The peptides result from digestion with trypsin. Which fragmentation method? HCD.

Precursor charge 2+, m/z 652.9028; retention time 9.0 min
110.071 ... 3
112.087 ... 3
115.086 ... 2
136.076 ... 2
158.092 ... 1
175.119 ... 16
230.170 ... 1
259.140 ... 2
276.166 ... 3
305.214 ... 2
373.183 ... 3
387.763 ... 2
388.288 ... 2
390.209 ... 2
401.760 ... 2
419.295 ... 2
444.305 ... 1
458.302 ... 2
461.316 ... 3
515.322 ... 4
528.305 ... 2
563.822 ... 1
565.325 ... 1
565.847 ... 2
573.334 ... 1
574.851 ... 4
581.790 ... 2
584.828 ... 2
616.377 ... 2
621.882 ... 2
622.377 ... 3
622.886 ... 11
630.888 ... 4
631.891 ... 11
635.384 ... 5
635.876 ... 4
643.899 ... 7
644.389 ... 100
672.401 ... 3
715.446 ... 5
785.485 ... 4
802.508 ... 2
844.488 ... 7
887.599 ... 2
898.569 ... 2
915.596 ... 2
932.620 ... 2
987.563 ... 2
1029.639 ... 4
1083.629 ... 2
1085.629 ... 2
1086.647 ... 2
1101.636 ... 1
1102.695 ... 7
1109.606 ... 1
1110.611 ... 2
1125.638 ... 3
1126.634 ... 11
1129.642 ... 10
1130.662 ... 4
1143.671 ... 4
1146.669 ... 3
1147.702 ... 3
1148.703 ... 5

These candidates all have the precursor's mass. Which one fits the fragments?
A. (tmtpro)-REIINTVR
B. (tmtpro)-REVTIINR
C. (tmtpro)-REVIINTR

Option C. The b and y ions that match come to 5 for A, 7 for B and 14 for C.

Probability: 99%
Annotation: prec-NH3(2+) 644.389, y1 175.119, y7 844.488, prec-H2O(2+) 643.899, y6 715.446, b6(2+) 515.322, b6 1029.639, b4-NH3 785.485, b3-NH3 672.401, imm. R-NH3 112.087, b1 461.316, y2 276.166, y3-NH3 373.183, b5-NH3 898.569, b5 915.596, b5(2+) 458.302, y3 390.209, y2-NH3 259.140, b7(2+) 565.847, cleaved tag 305.214, a5 887.599, b4(2+) 401.760, b4 802.508, y5 616.377, y1-NH3 158.092, b2-NH3 573.334